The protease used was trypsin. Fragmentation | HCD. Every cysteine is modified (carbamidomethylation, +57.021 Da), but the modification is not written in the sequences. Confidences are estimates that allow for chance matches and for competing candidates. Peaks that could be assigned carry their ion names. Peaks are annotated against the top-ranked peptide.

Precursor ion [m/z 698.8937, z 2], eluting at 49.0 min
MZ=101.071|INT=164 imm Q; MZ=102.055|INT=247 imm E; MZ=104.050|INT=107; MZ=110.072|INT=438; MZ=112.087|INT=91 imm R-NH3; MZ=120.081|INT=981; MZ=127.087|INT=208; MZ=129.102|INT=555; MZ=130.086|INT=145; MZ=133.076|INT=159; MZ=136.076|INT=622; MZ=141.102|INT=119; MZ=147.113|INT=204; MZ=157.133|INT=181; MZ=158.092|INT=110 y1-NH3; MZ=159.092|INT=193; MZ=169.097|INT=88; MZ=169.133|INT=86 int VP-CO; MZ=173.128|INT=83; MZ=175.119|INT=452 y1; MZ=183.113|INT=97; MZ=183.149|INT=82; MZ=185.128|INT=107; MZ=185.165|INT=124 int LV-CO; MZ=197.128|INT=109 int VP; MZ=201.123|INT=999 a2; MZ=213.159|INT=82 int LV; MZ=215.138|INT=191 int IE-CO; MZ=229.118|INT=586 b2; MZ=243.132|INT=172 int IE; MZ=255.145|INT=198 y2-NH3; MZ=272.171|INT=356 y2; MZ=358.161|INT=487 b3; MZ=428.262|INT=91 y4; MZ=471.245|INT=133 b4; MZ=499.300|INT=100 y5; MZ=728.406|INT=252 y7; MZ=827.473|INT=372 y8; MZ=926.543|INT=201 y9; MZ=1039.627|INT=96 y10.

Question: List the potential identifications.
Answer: {"DIELVVTQAGVPR": "99%"}

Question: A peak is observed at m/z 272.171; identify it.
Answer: The ion y2 accounts for m/z 272.171: the last 2 residues (PR), charge 1+.

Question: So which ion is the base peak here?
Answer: m/z 201.123 is identified as a2, representing the first 2 residues (DI), charge 1+, minus CO.

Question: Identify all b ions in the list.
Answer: b2, b3 and b4.